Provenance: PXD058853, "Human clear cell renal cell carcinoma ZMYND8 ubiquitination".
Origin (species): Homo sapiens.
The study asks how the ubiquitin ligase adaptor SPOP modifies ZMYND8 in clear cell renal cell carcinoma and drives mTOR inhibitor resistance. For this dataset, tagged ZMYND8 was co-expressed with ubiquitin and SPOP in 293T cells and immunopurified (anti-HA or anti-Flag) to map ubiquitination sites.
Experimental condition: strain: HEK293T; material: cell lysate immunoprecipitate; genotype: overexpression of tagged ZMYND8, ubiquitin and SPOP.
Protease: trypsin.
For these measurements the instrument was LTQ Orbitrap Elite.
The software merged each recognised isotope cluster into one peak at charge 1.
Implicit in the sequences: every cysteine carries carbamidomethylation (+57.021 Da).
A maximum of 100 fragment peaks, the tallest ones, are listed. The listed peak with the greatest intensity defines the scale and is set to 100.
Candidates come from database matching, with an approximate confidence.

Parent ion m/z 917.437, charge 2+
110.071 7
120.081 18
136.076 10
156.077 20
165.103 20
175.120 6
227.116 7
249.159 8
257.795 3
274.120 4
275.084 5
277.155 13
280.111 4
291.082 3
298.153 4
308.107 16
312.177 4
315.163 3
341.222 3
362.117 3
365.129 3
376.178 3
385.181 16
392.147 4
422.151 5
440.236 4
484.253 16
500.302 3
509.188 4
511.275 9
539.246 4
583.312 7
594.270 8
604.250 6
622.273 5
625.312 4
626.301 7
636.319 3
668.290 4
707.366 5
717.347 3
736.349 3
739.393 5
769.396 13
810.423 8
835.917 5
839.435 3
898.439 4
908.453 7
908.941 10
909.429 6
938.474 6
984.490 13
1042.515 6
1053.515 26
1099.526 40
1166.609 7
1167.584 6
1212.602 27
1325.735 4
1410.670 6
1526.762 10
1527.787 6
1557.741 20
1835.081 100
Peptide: YLFDEIDQALDAQHR
Chance of being right: 0.90
Elemental formula: C81H120N22O27
Calculated monoisotopic mass: 1832.8693 Da
Intensity explained: 32%
Cleavages seen: 14 of 14
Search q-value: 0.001
Protein match: Structural maintenance of chromosomes protein 3 (SMC3, Q9UQE7)
Position in protein: 1140-1154
Protein's organism: Homo sapiens
Measured neutral mass: 1832.859 Da
Termini: one end was not made by the enzyme
Marked peaks: 175.120: y1+, 312.177: y2+, 440.236: y3+, 511.275: y4+, 626.301: y5+, 739.393: y6+, 810.423: y7+, 938.474: y8+, 1053.515: y9+, 1166.609: y10+, 1410.670: y12+, 1557.741: y13+, 835.917: y14++, 277.155: b2+, 539.246: b4+, 668.290: b5+, 249.159: a2+, 908.453: parent-H2O++, 908.941: parent-NH3++, 392.147: internal FDE, 110.071: imm(H), 120.081: imm(F), 136.076: imm(Y)